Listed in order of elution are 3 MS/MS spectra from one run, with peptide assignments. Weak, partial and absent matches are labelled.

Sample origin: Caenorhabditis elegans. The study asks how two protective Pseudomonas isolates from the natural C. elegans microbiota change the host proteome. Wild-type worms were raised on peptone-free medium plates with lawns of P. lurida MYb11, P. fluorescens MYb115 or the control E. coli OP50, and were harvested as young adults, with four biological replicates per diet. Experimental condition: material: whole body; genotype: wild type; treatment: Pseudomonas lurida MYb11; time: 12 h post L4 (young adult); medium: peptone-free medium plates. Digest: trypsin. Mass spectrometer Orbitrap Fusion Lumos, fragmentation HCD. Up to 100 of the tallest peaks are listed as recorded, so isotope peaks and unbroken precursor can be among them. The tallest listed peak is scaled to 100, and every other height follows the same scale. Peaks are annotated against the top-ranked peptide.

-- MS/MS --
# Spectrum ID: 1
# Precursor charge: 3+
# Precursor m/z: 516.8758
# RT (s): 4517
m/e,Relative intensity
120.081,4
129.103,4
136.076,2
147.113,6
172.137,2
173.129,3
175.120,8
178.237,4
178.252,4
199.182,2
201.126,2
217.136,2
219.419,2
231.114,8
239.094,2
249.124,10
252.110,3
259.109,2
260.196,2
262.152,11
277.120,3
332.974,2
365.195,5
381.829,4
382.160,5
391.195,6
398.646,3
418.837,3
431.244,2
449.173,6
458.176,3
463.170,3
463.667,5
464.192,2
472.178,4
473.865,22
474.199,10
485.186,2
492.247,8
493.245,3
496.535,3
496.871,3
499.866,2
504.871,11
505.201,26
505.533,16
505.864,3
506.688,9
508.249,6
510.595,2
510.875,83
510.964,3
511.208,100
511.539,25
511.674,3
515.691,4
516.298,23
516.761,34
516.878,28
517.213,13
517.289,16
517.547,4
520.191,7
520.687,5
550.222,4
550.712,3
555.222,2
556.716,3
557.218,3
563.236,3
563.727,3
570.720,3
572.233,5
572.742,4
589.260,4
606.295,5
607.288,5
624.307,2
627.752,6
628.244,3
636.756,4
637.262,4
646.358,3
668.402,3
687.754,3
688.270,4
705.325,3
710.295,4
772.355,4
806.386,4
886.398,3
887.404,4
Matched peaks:
mz,ion
175.12,y1 +R
262.15,y2 +S
391.20,y3 +E
492.25,y4 +T
572.23,y9^2
381.83,y9^3
636.76,y10^2 +E
710.30,y11^2 +F
473.87,y11^3
277.12,b2 +EF
589.26,y5-17
506.69,y8-18^2
563.24,y9-18^2
563.73,y9-17^2
627.75,y10-18^2
628.24,y10-17^2
259.11,b2-18
249.12,a2
510.88,precursor-18^3
511.21,precursor-17^3
516.88,precursor^3
120.08,imm F
382.16,y9^3 isotope
474.20,y11^3 isotope
511.54,precursor-17^3 isotope
517.21,precursor^3 isotope
517.55,precursor^3 2nd isotope
637.26,y10^2 isotope
Ranking:
1. EFELEQENTESR + a calcium ion in place of two protons (+37.947 Da) (site open): 90%

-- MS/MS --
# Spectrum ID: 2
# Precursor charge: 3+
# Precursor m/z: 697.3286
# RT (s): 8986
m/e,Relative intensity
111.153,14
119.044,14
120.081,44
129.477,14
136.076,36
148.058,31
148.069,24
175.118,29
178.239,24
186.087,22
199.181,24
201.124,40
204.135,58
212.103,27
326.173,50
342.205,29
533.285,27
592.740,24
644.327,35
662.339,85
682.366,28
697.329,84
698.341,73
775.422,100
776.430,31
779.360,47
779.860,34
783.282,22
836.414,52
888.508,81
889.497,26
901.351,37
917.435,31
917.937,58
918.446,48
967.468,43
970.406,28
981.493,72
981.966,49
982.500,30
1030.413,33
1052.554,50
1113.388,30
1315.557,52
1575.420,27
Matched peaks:
mz,ion
204.14,y2 +GK
662.34,y6
775.42,y7 +I
888.51,y8 +L
779.36,y14^2
917.44,y16^2 +YI
186.09,b3 +GAG
901.35,b9
1315.56,b13
644.33,y6-18
697.33,precursor^3
201.12,internal-SL
136.08,imm Y
776.43,y7 isotope
779.86,y14^2 isotope
917.94,y16^2 isotope
918.45,y16^2 2nd isotope
Ranking:
1. GAGAYIC[Carbamidomethyl]GEETALIESLEGK with a sodium ion in place of a proton (+21.982 Da) (unlocalised): 40%
2. none of these: 60%

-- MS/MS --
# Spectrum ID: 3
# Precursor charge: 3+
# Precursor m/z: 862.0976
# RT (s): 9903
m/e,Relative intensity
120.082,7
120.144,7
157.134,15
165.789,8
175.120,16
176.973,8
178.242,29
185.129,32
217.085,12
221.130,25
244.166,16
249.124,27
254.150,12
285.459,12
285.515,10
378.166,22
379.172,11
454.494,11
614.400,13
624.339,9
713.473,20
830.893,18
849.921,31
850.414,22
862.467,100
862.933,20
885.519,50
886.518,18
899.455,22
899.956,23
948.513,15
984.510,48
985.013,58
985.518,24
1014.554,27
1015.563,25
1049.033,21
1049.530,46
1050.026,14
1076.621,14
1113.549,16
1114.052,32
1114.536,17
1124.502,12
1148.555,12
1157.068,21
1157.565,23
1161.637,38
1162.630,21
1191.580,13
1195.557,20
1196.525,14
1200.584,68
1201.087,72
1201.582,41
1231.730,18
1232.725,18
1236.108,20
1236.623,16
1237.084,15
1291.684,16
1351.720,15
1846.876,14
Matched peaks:
mz,ion
175.12,y1 +R
614.40,y5
713.47,y6 +V
885.52,y8 +GD
1014.55,y9 +E
1161.64,y10 +F
849.92,y15^2
899.46,y16^2 +V
984.51,y18^2 +GI
1049.03,y19^2 +E
1113.55,y20^2 +E
1157.07,y21^2 +S
1200.58,y22^2 +S
1236.11,y23^2 +A
185.13,b2 +LA
1124.50,b11
1195.56,b12 +A
1148.56,y21-17^2
1191.58,y22-18^2
254.15,b3-18
157.13,a2
244.17,a3
120.08,imm F
886.52,y8 isotope
899.96,y16^2 isotope
985.01,y18^2 isotope
985.52,y18^2 2nd isotope
1015.56,y9 isotope
1049.53,y19^2 isotope
1050.03,y19^2 2nd isotope
1114.05,y20^2 isotope
1157.57,y21^2 isotope
1201.09,y22^2 isotope
1201.58,y22^2 2nd isotope
Ranking:
1. LASSEEGIVSEAVEFEGDVVQIVR, carrying a sodium ion in place of a proton (+21.982 Da) at an undetermined site: 90%